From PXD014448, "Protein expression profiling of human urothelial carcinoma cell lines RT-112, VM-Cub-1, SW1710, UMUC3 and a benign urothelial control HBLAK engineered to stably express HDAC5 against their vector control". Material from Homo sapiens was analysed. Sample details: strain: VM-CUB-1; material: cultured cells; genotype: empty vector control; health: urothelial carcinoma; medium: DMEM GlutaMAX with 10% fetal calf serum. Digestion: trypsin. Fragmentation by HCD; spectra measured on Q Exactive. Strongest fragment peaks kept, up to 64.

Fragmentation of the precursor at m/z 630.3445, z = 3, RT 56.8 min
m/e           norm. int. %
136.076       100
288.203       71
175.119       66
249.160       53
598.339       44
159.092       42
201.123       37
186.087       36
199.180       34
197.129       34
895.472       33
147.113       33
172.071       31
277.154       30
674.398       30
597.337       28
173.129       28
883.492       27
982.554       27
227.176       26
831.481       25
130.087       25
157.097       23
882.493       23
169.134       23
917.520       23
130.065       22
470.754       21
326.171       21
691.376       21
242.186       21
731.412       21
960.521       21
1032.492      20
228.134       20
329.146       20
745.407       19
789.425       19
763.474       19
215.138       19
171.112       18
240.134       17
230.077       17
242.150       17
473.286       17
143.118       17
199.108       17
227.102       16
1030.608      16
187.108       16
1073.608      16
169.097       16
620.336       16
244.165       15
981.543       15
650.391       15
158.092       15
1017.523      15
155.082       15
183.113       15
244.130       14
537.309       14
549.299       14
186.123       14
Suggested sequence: VGGDVTSDKLKDWLISR (very strong, 99%)
Modified residues: none
Chemical formula: C83H137N23O27
Theoretical neutral mass: 1888.0054 Da
Precursor mass error: +3.3 ppm
Cleavages seen: 9 of 16
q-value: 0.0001
Species: Homo sapiens
Observed mass: 1888.012 Da
Fragment ions:
b2: 157.097
y1-17: 158.092
W immonium: 159.092
y1: 175.119
a3: 186.123
b4: 329.146
y5: 674.398
y12^2+: 731.412
y6: 789.425
y16^2+: 895.472
y7: 917.520
y8: 1030.608